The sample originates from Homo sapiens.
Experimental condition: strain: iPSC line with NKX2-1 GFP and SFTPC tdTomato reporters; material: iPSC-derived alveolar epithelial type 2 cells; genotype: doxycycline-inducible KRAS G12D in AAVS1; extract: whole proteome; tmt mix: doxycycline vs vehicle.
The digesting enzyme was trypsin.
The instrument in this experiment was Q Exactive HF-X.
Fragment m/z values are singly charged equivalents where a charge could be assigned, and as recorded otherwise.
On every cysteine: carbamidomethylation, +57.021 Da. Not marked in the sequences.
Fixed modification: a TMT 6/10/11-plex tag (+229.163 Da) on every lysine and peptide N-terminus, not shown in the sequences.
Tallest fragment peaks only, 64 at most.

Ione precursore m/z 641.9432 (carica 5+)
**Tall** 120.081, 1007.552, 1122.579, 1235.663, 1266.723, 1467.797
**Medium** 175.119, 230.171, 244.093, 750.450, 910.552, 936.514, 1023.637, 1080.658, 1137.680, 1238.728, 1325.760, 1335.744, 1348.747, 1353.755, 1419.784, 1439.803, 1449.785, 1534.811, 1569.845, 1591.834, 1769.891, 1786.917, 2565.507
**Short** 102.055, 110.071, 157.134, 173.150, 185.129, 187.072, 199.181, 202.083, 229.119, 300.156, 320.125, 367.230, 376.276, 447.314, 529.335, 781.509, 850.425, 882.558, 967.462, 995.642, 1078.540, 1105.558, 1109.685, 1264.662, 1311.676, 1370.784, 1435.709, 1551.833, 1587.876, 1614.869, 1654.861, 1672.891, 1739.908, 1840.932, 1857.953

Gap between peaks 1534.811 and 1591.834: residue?
Measured gap 57.023 versus residue mass 57.021: a match to glycine (G).

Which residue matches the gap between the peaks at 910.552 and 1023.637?
The gap equals 113.085 and corresponds to leucine or isoleucine (L/I), which has a residue mass of 113.084.

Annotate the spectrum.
{"y1": 175.12, "y4": 750.45, "y6": 936.51, "y7": 1007.55, "y8": 1122.58, "y9": 1235.66, "y10": 1348.75, "y11": 1419.78, "y12": 1534.81, "y13": 1591.83, "b1": 367.23, "b3": 781.51, "b4": 910.55, "b5": 1023.64, "b6": 1080.66, "b7": 1137.68, "b8": 1266.72, "b9": 1353.76, "b10": 1467.80, "b11": 1614.87, "b13": 1786.92, "b14": 1857.95, "y8-NH3": 1105.56, "b9-H2O": 1335.74, "b10-H2O": 1449.79, "b12-NH3": 1654.86, "b13-NH3": 1769.89, "b14-NH3": 1840.93, "a4": 882.56, "a5": 995.64, "a7": 1109.69, "a8": 1238.73, "a9": 1325.76, "a10": 1439.80, "int. AL-CO": 157.13, "int. AL": 185.13, "int. GE": 187.07, "int. SN": 202.08, "int. LD": 229.12, "int. GGE": 244.09, "int. ELG": 300.16, "int. FGD": 320.13, "imm. E": 102.06, "imm. H": 110.07, "imm. F": 120.08, "cleaved tag": 230.17}

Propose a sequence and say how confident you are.
* HGKELGGESNFGDALLDAGESMKR - near certain

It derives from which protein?
Endophilin-A2 (SH3GL1, Q99961), residues 100 to 123.